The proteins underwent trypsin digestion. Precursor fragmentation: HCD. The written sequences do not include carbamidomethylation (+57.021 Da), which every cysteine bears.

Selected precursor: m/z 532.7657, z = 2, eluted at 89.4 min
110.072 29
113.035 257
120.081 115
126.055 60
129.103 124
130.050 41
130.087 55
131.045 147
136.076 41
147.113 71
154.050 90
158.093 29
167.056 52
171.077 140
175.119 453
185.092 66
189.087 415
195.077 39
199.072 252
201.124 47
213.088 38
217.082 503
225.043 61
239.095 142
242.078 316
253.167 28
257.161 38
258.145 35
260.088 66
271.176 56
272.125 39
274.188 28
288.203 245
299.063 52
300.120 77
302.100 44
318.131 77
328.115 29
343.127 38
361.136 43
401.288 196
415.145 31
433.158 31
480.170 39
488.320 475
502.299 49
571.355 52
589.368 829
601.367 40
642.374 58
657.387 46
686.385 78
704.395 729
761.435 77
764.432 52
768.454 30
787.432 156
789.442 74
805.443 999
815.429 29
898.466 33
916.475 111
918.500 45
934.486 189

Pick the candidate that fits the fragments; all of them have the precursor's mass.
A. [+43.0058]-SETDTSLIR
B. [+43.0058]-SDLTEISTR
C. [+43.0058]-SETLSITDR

Answer A: [+43.0058]-SETDTSLIR.

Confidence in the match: very high
Interpreted peaks:
y1 +R	175.119
y2 +I	288.203
y3 +L	401.288
y4 +S	488.320
y5 +T	589.368
y6 +D	704.395
y7 +T	805.443
y8 +E	934.486
b1 +[+43.0058]-S	131.045
b2 +E	260.088
b3 +T	361.136
y1-NH3	158.093
y2-NH3	271.176
y5-H2O	571.355
y6-H2O	686.385
y7-H2O	787.432
y8-H2O	916.475
b2-H2O	242.078
b3-H2O	343.127
TS-H2O internal	171.077
TS internal	189.087
TD-H2O internal	199.072
SL internal	201.124
TD internal	217.082
TDT-H2O internal	300.120
TDT internal	318.131